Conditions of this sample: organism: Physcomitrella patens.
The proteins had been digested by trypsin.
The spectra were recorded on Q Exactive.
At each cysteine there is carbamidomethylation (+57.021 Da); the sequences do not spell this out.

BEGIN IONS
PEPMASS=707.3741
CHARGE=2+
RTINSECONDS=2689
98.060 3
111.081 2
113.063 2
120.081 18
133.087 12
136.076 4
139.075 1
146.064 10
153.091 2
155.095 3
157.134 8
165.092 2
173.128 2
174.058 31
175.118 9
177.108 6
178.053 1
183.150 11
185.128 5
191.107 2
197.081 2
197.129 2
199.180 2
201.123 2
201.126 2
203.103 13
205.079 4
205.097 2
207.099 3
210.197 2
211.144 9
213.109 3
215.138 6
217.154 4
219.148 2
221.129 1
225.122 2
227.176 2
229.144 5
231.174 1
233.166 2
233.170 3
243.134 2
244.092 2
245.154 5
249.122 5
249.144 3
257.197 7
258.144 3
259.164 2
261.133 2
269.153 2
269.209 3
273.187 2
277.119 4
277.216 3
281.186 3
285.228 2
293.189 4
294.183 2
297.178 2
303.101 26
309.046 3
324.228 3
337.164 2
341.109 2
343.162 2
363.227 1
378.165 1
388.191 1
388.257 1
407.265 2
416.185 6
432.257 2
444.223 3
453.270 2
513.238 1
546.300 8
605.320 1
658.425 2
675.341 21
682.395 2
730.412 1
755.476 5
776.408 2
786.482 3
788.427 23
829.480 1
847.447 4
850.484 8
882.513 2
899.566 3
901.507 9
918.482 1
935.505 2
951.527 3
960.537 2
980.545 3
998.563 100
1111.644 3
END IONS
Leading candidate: [Acetyl]-MELPLLENSAVR, probability 99%
PTMs: acetylation on the N-terminus
Intensity explained: 56%
Backbone bonds with an ion: 9 of 11
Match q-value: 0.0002
Protein match: Uncharacterized protein (LOC112289117, A0A2K1JWG8)
Residues: 1-12
Observed mass: 1412.734 Da
Annotated peaks: 146.064 (a1), 174.058 (b1), 175.118 (y1), 183.150 (internal LP-CO), 199.180 (internal LL-CO), 211.144 (internal LP), 215.138 (internal EL-CO), 225.122 (internal EL-H2O), 227.176 (internal LL), 243.134 (internal EL), 244.092 (internal EN), 258.144 (internal SAV), 303.101 (b2), 324.228 (internal LPL), 388.191 (a3), 416.185 (b3), 432.257 (y4), 453.270 (internal ELPL), 513.238 (b4), 546.300 (y5), 675.341 (y6), 788.427 (y7), 901.507 (y8), 980.545 (y9-H2O), 998.563 (y9), 1111.644 (y10)